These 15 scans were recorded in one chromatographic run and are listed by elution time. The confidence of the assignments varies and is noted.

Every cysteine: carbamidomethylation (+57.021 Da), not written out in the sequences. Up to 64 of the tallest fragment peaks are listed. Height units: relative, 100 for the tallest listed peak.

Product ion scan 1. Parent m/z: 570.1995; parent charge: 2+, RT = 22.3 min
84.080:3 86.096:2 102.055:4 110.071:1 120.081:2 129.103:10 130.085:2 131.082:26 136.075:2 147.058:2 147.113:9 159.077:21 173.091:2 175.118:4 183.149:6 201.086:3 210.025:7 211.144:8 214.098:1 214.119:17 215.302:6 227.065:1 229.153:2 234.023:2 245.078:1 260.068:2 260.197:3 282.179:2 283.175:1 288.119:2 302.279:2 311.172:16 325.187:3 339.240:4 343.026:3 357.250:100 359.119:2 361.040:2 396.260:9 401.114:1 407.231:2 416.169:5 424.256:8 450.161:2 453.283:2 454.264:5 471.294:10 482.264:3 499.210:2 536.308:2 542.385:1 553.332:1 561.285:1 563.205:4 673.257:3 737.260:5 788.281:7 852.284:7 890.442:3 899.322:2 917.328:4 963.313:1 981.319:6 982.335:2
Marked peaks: -
Top candidate: no peptide assigned

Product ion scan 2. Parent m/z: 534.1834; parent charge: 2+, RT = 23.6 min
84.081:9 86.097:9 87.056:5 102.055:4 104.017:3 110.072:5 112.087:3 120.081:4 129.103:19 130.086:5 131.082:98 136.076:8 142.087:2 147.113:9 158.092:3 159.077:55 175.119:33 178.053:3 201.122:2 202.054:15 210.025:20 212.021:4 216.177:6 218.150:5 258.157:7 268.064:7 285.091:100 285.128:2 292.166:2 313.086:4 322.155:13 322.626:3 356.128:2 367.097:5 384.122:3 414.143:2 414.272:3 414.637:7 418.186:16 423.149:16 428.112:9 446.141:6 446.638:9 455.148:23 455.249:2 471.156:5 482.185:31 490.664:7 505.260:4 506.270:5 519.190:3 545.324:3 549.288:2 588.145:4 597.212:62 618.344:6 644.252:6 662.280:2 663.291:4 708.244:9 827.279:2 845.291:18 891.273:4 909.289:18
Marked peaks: -
Top candidate: unassigned

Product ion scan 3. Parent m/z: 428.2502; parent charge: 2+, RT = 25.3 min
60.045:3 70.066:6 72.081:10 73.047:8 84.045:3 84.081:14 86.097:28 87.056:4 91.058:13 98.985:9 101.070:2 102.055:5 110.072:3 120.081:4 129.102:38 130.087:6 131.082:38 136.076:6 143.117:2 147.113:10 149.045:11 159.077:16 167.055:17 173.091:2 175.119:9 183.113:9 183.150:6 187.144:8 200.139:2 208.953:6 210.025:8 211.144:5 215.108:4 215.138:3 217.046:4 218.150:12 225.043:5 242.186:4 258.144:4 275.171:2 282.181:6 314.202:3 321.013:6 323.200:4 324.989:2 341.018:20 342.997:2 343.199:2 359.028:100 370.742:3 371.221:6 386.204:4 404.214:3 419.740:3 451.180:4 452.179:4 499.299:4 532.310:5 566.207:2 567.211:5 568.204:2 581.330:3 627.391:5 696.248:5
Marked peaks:
147.113: y1
275.171: y2
404.214: y3
532.310: y4
323.200: y5²⁺
581.330: b5
129.102: y1-H2O
130.087: y1-NH3
258.144: y2-NH3
386.204: y3-H2O
84.045: a1
183.113: a2
419.740: precursor-NH3²⁺
72.081: imm. V
84.081: imm. K-NH3
86.097: imm. L/I
101.070: imm. Q
102.055: imm. E
Top candidate: (-17.03)-QVLKEQK (very likely)
Modifications: cyclisation to pyroglutamate on the N-terminus; Molecular formula: C38H66N10O12; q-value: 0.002; Protein match: 30S ribosomal protein S15 (Esi_0052_0010, D8LP06); Species: Ectocarpus siliculosus; Order taken from the database: Q1-V2

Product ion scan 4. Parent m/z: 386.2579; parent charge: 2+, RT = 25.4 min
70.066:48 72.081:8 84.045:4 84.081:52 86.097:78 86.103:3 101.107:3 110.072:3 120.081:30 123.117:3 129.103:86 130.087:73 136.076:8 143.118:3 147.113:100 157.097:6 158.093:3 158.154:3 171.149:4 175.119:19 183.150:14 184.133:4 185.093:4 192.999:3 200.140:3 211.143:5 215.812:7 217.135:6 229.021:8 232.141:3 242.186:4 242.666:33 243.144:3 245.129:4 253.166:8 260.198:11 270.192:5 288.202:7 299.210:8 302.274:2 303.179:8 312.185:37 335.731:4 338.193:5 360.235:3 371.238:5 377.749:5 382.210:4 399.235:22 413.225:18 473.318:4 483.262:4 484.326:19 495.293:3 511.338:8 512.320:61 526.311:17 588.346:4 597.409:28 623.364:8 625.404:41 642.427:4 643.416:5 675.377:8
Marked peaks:
147.113: y1
260.198: y2
643.416: y6
200.140: b2
299.210: b3
512.320: b5
625.404: b6
129.103: y1-H2O
130.087: y1-NH3
242.186: y2-H2O
495.293: b5-NH3
101.107: a1
484.326: a5
597.409: a6
377.749: precursor-NH3²⁺
72.081: imm. V
84.081: imm. K-NH3
86.097: imm. L/I
Top candidate: KAVNVIK (toss-up)

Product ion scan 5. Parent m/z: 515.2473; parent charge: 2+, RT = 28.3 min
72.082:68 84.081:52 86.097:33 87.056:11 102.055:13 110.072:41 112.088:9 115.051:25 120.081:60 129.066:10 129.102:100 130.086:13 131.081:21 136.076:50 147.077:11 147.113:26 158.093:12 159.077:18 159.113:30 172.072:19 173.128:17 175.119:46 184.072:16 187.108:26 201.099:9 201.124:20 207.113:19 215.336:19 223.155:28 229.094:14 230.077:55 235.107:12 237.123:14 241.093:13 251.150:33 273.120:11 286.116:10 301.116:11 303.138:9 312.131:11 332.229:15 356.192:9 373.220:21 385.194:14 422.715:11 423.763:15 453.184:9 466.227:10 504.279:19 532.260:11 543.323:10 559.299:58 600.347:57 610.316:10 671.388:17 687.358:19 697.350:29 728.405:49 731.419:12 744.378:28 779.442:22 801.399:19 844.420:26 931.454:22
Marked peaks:
175.119: y1
559.299: y4
687.358: y6
744.378: y7
801.399: y8
115.051: b2
172.072: b3
229.094: b4
286.116: b5
158.093: y1-NH3
453.184: b8-H2O
87.056: a2
201.099: a4
112.088: imm. R-NH3
Top candidate: GGGGGGGAPTWR (very likely)
Modifications: none; Molecular formula: C43H64N16O14; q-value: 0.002; Protein match: RRM domain-containing protein (Esi_0370_0009, D8LLT1); Species: Ectocarpus siliculosus; Order taken from the database: G7-A8, P9-W11
Likely also present: GGDAGAGGLPTR (2+, m/z 514.76): b3 230.077, b4 301.116, y3 373.220, y5 543.323, y6 600.347, y7 671.388, y8 728.405

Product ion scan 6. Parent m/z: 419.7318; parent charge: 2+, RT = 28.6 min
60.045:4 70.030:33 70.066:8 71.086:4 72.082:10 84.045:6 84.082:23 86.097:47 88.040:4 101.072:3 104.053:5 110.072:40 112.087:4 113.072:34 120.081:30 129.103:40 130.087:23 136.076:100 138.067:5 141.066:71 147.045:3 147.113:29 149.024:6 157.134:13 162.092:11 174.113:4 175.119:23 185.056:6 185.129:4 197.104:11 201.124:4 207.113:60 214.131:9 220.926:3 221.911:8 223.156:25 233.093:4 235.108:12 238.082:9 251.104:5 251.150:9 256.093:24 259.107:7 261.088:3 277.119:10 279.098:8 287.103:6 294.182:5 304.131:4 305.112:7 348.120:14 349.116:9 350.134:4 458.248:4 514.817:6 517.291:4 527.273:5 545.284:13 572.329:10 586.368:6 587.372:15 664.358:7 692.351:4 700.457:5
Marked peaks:
147.113: y1
294.182: y2
214.131: b2
458.248: b4
545.284: b5
692.351: b6
129.103: y1-H2O
130.087: y1-NH3
197.104: b2-NH3
527.273: b5-H2O
517.291: a5
664.358: a6
60.045: imm. S
70.066: imm. P
84.082: imm. K-NH3
112.087: imm. R-NH3
120.081: imm. F
Top candidate: GRPFSFK (toss-up)

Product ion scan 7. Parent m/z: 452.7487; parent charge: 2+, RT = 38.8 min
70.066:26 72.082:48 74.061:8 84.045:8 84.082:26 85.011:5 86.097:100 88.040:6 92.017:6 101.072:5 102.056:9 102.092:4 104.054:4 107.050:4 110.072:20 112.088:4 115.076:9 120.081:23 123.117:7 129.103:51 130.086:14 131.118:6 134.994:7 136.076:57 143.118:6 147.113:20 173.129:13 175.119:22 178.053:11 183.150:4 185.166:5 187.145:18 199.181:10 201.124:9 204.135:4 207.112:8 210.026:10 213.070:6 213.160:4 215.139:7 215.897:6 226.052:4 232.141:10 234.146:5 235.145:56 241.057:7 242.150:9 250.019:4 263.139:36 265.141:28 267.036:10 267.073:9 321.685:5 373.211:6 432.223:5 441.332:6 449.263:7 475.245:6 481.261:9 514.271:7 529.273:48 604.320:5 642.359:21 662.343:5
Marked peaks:
175.119: y1
232.141: y2
432.223: y4
529.273: y5
265.141: y5²⁺
642.359: y6
321.685: y6²⁺
263.139: b2
235.145: a2
185.166: int(VL-CO)
213.160: int(VL)
70.066: imm. P
72.082: imm. V
84.045: imm. E-H2O
86.097: imm. L/I
102.056: imm. E
112.088: imm. R-NH3
136.076: imm. Y
Top candidate: YVLPAEGR (likely)

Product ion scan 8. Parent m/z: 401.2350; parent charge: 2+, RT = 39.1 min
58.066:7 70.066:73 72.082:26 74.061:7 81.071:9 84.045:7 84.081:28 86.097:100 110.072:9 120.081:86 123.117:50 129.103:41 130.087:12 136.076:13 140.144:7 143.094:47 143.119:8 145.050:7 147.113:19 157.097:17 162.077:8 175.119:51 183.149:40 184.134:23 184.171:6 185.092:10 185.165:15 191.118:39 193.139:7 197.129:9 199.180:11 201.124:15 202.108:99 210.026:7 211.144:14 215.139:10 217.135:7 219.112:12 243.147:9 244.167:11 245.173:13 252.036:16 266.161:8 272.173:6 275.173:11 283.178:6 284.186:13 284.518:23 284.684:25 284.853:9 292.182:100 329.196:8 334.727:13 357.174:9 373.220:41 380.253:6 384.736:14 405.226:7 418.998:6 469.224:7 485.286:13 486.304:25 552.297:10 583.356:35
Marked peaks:
175.119: y1
272.173: y2
373.220: y3
486.304: y4
583.356: y5
292.182: y5²⁺
219.112: b2
283.178: y5-H2O²⁺
191.118: a2
183.149: int(PI-CO)
197.129: int(IT-H2O)
211.144: int(PI)
215.139: int(IT)
70.066: imm. P
74.061: imm. T
86.097: imm. L/I
120.081: imm. F
Top candidate: FAPITPR (likely)

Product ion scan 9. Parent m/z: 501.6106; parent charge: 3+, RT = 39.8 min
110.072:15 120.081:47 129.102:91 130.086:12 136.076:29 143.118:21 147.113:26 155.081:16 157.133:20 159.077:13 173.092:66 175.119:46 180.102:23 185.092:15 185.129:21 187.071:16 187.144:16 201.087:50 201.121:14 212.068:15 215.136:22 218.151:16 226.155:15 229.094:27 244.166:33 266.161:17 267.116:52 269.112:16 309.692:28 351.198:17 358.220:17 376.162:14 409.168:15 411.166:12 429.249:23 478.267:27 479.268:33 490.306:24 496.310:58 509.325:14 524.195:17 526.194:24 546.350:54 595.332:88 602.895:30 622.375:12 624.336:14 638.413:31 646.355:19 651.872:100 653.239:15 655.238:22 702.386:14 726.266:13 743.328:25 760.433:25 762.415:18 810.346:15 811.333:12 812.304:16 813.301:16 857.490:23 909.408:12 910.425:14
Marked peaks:
175.119: y1
762.415: y7
595.332: y11²⁺
651.872: y12²⁺
201.087: b2
173.092: a2
Top candidate: AELGEVK(+14.02)SNLSVSR (toss-up)

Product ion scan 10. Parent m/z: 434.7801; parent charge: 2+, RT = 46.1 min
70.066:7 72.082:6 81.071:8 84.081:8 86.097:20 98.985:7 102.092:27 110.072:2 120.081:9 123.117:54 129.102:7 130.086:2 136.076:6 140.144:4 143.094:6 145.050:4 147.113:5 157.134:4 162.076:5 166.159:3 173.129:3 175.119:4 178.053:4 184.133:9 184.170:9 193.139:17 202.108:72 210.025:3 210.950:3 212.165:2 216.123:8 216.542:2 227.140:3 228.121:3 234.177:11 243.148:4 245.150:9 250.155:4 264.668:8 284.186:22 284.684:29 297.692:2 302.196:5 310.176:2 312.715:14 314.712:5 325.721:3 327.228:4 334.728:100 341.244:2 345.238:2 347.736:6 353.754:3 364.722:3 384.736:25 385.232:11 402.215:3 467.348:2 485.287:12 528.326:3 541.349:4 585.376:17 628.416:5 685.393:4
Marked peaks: -
Top candidate: no peptide assigned

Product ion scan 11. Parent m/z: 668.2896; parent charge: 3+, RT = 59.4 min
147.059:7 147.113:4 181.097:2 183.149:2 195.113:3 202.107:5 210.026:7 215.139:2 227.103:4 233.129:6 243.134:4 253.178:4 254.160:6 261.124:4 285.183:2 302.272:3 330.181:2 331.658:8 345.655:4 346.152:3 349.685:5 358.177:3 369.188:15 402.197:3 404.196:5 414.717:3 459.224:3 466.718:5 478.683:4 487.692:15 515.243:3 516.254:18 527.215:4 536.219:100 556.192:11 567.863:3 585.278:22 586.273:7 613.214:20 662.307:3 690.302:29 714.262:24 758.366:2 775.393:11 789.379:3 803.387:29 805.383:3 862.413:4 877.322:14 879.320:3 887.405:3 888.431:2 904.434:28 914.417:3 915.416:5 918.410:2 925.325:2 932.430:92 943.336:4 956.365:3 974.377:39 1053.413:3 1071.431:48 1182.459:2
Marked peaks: -
Top candidate: none found

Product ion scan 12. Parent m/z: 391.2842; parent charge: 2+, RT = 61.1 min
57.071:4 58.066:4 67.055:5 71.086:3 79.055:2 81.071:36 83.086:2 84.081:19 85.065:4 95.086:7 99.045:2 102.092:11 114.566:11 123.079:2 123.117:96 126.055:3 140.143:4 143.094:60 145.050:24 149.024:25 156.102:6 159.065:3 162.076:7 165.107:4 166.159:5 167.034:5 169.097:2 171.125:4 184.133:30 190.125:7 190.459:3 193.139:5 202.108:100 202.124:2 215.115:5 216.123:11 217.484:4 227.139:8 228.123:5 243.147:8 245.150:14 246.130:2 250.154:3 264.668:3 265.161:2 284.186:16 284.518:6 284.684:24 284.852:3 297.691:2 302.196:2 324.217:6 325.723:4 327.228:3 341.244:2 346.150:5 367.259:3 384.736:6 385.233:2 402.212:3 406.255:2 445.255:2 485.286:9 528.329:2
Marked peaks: -
Top candidate: unidentified

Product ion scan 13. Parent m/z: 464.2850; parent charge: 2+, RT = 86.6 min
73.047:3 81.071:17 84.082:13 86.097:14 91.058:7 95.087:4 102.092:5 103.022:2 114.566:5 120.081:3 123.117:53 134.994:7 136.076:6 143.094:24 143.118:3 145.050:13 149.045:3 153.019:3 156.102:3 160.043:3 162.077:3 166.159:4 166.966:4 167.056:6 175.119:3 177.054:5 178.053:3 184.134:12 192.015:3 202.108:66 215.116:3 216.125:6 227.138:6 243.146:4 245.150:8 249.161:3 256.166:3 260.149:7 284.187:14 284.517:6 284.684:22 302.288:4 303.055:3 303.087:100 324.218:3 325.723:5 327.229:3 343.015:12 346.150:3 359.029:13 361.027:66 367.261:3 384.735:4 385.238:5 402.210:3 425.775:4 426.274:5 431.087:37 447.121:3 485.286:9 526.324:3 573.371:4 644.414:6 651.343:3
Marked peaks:
175.119: y1
573.371: y5
644.414: y6
256.166: a3
86.097: imm. L/I
Top candidate: (+42.01)-AGLATAILR (long shot)

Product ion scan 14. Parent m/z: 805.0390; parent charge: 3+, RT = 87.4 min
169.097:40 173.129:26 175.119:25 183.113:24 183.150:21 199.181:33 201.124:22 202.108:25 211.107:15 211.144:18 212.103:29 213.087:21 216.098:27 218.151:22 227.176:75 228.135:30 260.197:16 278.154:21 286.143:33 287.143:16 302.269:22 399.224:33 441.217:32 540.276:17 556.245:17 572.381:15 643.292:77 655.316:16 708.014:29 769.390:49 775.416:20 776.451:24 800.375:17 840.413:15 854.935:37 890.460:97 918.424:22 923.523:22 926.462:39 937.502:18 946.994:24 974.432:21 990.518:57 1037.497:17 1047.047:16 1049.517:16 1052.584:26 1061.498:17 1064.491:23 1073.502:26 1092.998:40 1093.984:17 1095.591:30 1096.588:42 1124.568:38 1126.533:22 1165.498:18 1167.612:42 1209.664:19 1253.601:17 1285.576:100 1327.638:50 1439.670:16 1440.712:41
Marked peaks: -
Top candidate: not identified
Part of the spectrum fits: TNPNLGLDTEALSLATPSRNNITGLVDYMK (4+, m/z 805.41): b2 216.098, y2 278.154, y3 441.217, b5 540.276, y4 556.245, y5 655.316, b9 926.462, b11 1126.533

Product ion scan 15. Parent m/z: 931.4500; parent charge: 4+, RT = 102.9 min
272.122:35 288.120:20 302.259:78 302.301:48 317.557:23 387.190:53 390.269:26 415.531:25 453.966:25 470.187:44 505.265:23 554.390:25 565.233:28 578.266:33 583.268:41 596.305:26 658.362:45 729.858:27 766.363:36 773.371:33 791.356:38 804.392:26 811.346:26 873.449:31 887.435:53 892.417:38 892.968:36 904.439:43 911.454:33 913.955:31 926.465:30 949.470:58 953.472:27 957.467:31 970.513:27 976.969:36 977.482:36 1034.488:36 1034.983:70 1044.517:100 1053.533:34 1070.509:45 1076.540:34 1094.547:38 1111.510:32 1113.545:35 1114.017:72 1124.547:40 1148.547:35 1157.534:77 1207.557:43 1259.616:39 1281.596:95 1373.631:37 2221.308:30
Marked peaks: -
Top candidate: none found

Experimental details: Organism of origin: Ectocarpus siliculosus. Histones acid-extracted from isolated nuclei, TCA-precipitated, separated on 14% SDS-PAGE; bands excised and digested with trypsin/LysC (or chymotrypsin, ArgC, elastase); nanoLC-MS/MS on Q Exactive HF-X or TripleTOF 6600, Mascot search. Recorded for this sample: strain: Ec32; material: histones from isolated nuclei; extract: acid-extracted histones, SDS-PAGE gel band, protease digest. enzyme=trypsin. These are HCD spectra acquired on Q Exactive HF-X.